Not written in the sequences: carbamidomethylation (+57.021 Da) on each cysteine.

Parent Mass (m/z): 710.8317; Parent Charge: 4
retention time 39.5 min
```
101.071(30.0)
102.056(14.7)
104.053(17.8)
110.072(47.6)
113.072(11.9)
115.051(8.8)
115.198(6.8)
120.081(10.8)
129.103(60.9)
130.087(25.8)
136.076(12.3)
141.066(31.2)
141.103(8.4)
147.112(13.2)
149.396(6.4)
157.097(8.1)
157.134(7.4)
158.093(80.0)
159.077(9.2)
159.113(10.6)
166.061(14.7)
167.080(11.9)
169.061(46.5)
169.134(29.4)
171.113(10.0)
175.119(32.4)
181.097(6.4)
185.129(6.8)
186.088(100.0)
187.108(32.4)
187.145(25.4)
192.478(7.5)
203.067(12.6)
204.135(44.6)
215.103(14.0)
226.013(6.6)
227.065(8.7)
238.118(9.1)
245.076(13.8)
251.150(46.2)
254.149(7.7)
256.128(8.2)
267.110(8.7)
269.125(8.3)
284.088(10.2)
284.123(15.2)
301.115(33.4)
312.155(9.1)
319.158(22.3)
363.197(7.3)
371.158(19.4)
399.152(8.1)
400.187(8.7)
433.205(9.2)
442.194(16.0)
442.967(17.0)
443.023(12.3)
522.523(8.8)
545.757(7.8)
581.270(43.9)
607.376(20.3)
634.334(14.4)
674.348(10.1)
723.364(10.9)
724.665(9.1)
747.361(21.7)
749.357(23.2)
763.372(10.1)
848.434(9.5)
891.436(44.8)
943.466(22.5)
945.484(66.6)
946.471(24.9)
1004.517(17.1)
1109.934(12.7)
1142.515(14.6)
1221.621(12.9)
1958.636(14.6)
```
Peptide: IHESNPTENNQMPSADAIQEAEMKR
Est. probability: 90%
Molecular formula: C115H186N36O44S2
Theoretical neutral mass: 2839.2865 Da
Precursor error: +3.9 ppm
Share of listed intensity explained: 30%
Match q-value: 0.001
Source protein: Uncharacterized protein (FUT82_13820, A0A0B7GT47)
Neutral mass: 2839.298 Da
Order not fixed by the main ion series: I1-H2, E3-N5, P6-M12, P13-A17, A21-K24
Annotation:
* 158.093 = y1-17
* 110.072 = imm. H
* 251.150 = b2
* 891.436 = y7
* 581.270 = b5
* 175.119 = y1
* 101.071 = imm. Q
* 371.158 = internal-PSAD
* 104.053 = imm. M
* 1004.517 = y8
* 442.194 = internal-NPTE
* 102.056 = imm. E
* 634.334 = y5
* 723.364 = y13(2+)
* 763.372 = y6
* 238.118 = internal-PSA-18
* 256.128 = internal-PSA

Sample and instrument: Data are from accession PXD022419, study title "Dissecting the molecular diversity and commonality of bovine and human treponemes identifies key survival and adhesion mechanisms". Experimental condition: material: cell pellet. Protease: trypsin. Mass spectrometer: Q Exactive.